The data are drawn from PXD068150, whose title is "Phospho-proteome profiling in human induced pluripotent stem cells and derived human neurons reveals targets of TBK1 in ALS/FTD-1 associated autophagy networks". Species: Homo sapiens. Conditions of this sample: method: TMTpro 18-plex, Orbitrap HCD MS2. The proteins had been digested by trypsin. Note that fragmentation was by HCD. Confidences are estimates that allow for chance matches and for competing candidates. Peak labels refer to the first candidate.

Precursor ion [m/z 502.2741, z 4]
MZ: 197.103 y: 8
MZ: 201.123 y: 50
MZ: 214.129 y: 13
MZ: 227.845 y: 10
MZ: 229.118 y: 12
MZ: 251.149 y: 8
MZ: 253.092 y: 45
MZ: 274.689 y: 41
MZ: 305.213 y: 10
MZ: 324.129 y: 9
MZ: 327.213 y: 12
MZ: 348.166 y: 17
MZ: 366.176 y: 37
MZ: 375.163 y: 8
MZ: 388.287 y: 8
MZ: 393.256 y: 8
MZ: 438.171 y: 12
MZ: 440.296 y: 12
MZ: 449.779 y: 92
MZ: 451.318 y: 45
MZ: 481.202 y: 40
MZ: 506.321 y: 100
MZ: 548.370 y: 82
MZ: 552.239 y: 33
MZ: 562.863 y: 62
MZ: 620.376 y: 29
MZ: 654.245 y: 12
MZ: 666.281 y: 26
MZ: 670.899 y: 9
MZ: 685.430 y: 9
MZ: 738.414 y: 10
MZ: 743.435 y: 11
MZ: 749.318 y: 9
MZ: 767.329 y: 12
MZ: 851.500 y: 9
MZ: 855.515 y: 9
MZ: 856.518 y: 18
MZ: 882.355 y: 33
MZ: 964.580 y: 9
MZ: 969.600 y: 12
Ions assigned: 201.123 (a2); 214.129 (int GR); 229.118 (b2); 251.149 (int LH); 253.092 (int HD); 274.689 (y2++); 305.213 (whole tag); 324.129 (int HDA); 327.213 (int IGR); 348.166 (b3-H2O); 366.176 (b3); 375.163 (b7-H2O++); 438.171 (int HDAN); 440.296 (int LIGR); 449.779 (y5++); 451.318 (y1); 481.202 (b4); 506.321 (y6++); 548.370 (y2); 552.239 (b5); 562.863 (y7++); 620.376 (y8++); 666.281 (b6); 670.899 (y9++); 685.430 (y3); 749.318 (b7-H2O); 767.329 (b7); 882.355 (b8)
Suggested sequence: DLHDANTDLIGRHPK[TMTpro], 99%
Mods: a TMTpro tag on K15
Calculated mass: 2005.0666 Da
Bonds covered: 12 of 14
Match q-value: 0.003